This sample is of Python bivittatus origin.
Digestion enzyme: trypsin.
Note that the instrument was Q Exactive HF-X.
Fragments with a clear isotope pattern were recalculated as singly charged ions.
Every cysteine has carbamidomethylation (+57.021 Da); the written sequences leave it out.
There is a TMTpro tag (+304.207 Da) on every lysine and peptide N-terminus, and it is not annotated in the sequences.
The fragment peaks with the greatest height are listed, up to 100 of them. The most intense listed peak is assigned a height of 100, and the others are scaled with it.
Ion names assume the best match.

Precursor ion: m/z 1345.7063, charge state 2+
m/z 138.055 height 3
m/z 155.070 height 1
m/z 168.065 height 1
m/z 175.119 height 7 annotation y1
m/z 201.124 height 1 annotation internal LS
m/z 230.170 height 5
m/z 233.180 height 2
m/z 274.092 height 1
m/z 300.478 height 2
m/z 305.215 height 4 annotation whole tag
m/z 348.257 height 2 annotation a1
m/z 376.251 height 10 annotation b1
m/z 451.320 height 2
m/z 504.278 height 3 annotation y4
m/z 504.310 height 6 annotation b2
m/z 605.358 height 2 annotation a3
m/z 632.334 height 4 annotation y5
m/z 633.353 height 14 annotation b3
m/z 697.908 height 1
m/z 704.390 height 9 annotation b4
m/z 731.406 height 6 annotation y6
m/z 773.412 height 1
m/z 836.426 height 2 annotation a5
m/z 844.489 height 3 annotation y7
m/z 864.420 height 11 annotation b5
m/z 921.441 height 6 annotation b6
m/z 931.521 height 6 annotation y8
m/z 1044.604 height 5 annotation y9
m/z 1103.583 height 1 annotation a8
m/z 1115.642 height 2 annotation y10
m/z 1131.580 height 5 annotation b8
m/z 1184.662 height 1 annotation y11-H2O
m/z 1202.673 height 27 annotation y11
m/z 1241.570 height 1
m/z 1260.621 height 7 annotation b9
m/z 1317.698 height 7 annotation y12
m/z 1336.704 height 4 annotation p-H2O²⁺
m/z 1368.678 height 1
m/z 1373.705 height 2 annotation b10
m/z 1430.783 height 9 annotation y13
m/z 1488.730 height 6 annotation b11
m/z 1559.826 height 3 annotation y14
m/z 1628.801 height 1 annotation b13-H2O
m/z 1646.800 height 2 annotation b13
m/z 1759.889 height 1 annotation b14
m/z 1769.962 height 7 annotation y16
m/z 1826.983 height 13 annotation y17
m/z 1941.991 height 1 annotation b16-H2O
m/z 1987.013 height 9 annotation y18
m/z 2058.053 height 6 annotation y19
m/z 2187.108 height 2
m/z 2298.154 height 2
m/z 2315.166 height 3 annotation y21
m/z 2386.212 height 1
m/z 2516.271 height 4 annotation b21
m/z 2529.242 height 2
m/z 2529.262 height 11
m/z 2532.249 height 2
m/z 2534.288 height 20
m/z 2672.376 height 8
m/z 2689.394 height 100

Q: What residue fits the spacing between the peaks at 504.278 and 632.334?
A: Subtraction gives 128.056, which matches the residue mass of glutamine (Q) (128.059).

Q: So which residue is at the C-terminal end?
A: R, arginine.

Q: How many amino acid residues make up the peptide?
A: Number of residues: 22.

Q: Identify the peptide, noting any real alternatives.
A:
  AQEACGPLEIDSALSLVQSLER (prob. 0.99)

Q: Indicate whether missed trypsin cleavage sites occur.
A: No missed cleavages.